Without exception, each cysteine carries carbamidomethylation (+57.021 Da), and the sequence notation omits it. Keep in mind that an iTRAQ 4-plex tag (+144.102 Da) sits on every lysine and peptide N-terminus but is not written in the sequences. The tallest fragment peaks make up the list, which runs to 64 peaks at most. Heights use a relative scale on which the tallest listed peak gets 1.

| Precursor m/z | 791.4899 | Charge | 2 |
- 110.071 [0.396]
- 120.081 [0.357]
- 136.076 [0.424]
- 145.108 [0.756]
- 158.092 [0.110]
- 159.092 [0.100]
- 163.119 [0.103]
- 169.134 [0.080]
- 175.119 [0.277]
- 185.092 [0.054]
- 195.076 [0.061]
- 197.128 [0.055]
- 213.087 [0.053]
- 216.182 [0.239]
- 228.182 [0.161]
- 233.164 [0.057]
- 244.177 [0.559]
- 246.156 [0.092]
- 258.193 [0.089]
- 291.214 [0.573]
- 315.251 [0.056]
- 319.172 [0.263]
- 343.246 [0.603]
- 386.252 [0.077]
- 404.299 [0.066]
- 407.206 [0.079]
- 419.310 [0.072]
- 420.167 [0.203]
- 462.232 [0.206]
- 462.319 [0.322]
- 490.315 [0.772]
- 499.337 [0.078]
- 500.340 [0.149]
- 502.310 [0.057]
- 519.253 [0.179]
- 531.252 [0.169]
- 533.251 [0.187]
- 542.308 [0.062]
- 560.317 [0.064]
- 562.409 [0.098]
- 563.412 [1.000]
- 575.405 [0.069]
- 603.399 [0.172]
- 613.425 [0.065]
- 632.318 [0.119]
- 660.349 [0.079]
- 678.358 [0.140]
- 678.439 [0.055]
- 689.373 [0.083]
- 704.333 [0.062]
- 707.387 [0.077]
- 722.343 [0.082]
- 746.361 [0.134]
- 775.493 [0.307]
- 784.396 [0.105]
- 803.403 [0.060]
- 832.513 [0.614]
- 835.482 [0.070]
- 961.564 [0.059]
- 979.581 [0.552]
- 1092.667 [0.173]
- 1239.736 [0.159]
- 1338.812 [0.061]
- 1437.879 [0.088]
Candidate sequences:
#1 VVFIFGPDKK [0.99]
Modified residues: only the fixed ones | Formula: C69[13C]9H124N15[15N]3O16 | Calculated monoisotopic mass: 1580.9656 Da | Mass error: -0.2 ppm | Share of listed intensity explained: 60% | Protein match: Peroxiredoxin-6 (Prdx6, O08709) | Protein positions: 133-142 | Stretches of unproven order: none
Assigned peaks:
- 120.081: Imm-F
- 145.108: whole tag
- 185.092: internal-PD-CO
- 213.087: internal-PD
- 216.182: a1+
- 244.177: b1+
- 291.214: y1+
- 315.251: a2+
- 343.246: b2+
- 462.319: a3+
- 490.315: b3+
- 542.308: internal-GPDK
- 563.412: y2+
- 575.405: a4+
- 603.399: b4+
- 678.439: y3+
- 775.493: y4+
- 832.513: y5+
- 961.564: y6-H2O+
- 979.581: y6+
- 1092.667: y7+
- 1239.736: y8+
- 1338.812: y9+

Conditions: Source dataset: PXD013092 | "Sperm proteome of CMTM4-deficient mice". Species sampled: Mus musculus. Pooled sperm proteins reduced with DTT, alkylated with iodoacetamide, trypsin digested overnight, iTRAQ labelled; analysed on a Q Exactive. Sample details: material: sperm; itraq mix: Cmtm4 knockout and wild type. The sample was digested using trypsin. These spectra were measured on Q Exactive.